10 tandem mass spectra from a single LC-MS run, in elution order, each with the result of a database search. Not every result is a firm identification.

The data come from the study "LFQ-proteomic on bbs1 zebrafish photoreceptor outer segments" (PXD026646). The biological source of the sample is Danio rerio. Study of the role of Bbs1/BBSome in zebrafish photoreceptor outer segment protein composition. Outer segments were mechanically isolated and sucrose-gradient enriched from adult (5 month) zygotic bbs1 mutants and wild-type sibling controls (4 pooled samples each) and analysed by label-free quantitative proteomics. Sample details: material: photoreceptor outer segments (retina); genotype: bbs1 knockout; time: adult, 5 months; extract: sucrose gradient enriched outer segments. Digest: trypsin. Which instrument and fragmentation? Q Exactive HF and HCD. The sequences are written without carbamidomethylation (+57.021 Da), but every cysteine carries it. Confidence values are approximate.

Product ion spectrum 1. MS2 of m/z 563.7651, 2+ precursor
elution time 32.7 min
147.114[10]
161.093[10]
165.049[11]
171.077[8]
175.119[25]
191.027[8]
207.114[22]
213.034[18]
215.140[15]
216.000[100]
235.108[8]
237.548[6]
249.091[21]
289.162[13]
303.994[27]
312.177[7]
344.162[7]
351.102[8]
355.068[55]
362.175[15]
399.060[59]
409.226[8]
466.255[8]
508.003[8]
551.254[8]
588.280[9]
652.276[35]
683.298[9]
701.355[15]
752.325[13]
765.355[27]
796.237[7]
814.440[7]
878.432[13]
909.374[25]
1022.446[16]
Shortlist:
#1 M[Oxidation]TLLNTM[Oxidation]DR | 99%
Precursor neutral mass: 1125.516 Da; Order taken from the database: M1-T2, N5-D8
Peak annotations:
y5 652.276
y6 765.355
y1 175.119
b2 249.091
y6-CH4SO 701.355
b3 362.175
y7 878.432
y7-CH4SO 814.440
b3-H2O 344.162

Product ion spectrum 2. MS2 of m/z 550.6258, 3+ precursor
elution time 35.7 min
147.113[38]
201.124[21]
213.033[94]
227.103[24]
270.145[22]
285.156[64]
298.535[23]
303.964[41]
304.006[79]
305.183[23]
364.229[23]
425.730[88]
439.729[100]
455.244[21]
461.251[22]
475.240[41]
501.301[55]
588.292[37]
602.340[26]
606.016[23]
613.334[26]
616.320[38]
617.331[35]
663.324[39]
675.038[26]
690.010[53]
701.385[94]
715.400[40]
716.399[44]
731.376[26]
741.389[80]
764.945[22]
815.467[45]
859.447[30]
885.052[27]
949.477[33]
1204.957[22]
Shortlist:
#1 IDRLDGAHAPELTNK | 90%
Precursor neutral mass: 1648.856 Da; Order taken from the database: I1-D5, G6-A7, P10-E11, L12-N14
Peak annotations:
b8++ 439.729
y6 701.385
b7 741.389
b9++ 475.240
y1 147.113
b11++ 588.292
b9 949.477
b5 613.334
a2 201.124
y8++ 455.244

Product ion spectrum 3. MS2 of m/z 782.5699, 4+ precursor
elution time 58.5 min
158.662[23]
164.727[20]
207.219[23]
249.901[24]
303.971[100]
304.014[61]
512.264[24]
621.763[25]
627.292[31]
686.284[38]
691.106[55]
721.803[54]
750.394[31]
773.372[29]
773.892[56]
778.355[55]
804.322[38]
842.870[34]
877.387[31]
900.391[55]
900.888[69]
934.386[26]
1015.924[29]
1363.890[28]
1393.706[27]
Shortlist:
#1 EAGHGPGTDEM[Oxidation]TEDELAEDEEEIDHAER | 90%
Precursor neutral mass: 3126.250 Da; Order taken from the database: E1-E13, D19-I23, H25-R28
Peak annotations:
y15++ isotope 900.888
y15++ 900.391
y13++ 778.355
y12++ 721.803
y11++ 686.284
b9-H2O 804.322
y14++ 842.870
y5 627.292
b18-H2O++ 934.386
y10++ 621.763
y4 512.264

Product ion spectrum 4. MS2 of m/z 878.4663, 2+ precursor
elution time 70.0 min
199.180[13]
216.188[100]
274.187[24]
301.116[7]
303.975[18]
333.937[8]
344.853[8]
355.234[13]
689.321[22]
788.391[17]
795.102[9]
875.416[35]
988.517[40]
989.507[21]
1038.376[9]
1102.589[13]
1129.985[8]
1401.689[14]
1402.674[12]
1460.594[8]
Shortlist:
#1 LLQGDQILSVNGEDVR | 90%
Precursor neutral mass: 1754.918 Da; Order taken from the database: L1-Q3, G4-L8, N11-D14, V15-R16
Peak annotations:
y8 875.416
y2 274.187
y6 689.321
y7 788.391
y13 1401.689
b3 355.234
a2 199.180
int QGD 301.116

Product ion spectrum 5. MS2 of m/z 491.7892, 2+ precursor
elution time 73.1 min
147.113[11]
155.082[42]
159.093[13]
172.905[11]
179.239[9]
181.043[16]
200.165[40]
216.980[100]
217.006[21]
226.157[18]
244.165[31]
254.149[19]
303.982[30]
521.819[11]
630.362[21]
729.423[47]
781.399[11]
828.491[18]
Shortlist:
#1 GPVVSLWPK | 99%
Precursor neutral mass: 981.564 Da; Order taken from the database: G1-P2, S5-W7
Peak annotations:
y6 729.423
b2 155.082
y2 244.165
y5 630.362
b3 254.149
a3 226.157
y7 828.491
imm. W 159.093
y1 147.113

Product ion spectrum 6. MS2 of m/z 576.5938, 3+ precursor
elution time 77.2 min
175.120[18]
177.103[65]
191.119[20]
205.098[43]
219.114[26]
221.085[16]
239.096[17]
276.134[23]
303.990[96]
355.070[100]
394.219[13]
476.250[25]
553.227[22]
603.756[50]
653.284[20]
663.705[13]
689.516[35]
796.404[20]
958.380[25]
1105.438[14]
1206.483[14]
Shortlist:
#1 GFAFVTFDDHDSVDR | 99%
Precursor neutral mass: 1726.760 Da; Order taken from the database: G1-F2, D8-D11, S12-D14
Peak annotations:
a2 177.103
y10++ 603.756
b2 205.098
int FA 219.114
y8 958.380
y4 476.250
b3 276.134
y9++ 553.227
y11++ 653.284
int FA-CO 191.119
y1 175.120
y10 1206.483
y9 1105.438

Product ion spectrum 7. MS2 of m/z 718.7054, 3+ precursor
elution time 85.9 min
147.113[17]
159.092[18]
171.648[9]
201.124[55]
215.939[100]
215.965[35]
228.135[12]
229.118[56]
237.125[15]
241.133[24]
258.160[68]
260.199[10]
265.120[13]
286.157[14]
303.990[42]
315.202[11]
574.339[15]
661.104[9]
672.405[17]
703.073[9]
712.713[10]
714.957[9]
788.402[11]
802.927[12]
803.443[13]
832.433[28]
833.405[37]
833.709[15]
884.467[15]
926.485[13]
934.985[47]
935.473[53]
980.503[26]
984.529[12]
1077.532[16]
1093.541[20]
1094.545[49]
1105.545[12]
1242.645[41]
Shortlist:
#1 WVTYFSKPDIDAWELRK | 45%
#2 WVTYFSKPDLDAWELRK | 45%
The sequence fits with Ile and with Leu.
Precursor neutral mass: 2153.094 Da
Peak annotations, taking the likeliest candidate:
a2 258.160
y15++ 934.985
y10 1242.645
imm. W 159.092
y1 147.113
y14++ 884.467
b2 286.157
y16++ 984.529
y13++ 802.927
precursor-H2O+++ 712.713

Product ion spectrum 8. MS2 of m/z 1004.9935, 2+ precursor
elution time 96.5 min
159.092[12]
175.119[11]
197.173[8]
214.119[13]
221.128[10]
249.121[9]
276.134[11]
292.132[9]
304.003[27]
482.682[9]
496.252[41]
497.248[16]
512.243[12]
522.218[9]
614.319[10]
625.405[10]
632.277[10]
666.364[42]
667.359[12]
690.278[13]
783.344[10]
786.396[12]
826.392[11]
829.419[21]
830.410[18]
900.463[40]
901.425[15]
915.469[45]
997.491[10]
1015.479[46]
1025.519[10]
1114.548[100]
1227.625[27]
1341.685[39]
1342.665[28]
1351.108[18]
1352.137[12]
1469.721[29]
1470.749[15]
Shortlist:
#1 FTSGFQNIVDAYGIGTYR | 99%
Precursor neutral mass: 2007.972 Da; Order taken from the database: F1-T2, S3-F5, G13-I14, G15-Y17
Peak annotations:
y10 1114.548
y9 1015.479
y6 666.364
y4 496.252
y8 900.463
y12 1341.685
y13 1469.721
y11 1227.625
y7 829.419
int FQ 276.134
y1 175.119
y11++ 614.319
y9-H2O 997.491
a2 221.128
b2 249.121

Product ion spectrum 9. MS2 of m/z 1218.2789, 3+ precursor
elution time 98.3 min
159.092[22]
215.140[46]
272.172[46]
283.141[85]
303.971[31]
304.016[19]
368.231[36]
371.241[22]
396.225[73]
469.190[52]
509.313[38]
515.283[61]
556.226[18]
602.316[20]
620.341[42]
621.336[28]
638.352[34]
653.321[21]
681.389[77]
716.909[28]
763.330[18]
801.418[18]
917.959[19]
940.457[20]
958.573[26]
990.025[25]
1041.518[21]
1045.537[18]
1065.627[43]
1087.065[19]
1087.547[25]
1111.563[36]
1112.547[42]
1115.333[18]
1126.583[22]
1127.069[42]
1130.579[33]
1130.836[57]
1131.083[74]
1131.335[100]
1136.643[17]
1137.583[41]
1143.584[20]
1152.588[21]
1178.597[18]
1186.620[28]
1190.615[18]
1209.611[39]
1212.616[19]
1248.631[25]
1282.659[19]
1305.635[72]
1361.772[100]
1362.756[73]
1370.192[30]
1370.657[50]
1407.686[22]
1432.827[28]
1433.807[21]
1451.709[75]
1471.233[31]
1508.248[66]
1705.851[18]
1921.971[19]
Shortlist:
#1 EIPANIIYEDDQCIAFNDVAPQAPTHFLVVPR | 90%
Precursor neutral mass: 3651.815 Da; Order taken from the database: E1-I2, P3-I6, Y8-E9, C13-I14, A15-V19, P21-Q22, P24-V29, P31-R32
Peak annotations:
y12 1361.772
int PAN 283.141
y12++ 681.389
y25++ 1451.709
int IPAN 396.225
y23++ 1305.635
y26++ 1508.248
y2 272.172
a2 215.140
y9 1065.627
b6-H2O 620.341
int PANII 509.313
b6 638.352
y13 1432.827
b6-NH3 621.336
y13++ 716.909
y18++ 990.025
y3 371.241
y20++ 1126.583
precursor-NH3+++ 1212.616
y21++ 1190.615
y30++ 1705.851
y10 1136.643

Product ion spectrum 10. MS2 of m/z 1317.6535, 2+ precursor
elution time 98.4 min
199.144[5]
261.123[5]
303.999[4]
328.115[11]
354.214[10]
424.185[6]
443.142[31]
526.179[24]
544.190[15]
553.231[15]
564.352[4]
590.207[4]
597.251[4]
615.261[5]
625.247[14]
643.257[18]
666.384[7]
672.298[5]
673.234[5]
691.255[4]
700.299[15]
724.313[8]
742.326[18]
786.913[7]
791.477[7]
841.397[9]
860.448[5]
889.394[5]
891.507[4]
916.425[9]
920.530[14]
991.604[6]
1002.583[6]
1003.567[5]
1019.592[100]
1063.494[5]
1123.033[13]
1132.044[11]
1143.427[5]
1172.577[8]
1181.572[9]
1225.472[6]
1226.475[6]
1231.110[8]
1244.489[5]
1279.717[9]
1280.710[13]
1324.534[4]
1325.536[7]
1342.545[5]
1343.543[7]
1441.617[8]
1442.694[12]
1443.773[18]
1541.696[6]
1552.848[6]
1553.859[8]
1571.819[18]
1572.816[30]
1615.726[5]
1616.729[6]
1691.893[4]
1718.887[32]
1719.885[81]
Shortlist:
#1 KGPAPLNLEVPYYEFPDDDTVVVG | 90%
Precursor neutral mass: 2633.292 Da; Order taken from the database: K1-A4, P5-L6, N7-L8, P11-Y12, Y13-E14, P16-G24
Peak annotations:
b10 1019.592
b15 1718.887
int PDDD 443.142
b14 isotope 1572.816
b14 1571.819
int PDDDTV 643.257
int PYYEF 700.299
int PYYE 553.231
int PDDDT 544.190
b9 920.530
b20-NH3++ 1123.033
b12 isotope 1280.710
int PDD 328.115
b4 354.214
y9 916.425
b12 1279.717
b21-NH3++ 1172.577
int PLNLEV 666.384
b8 791.477
y14 isotope 1616.729
a10 991.604
int PYY 424.185
y10 1063.494
y14 1615.726
b6 564.352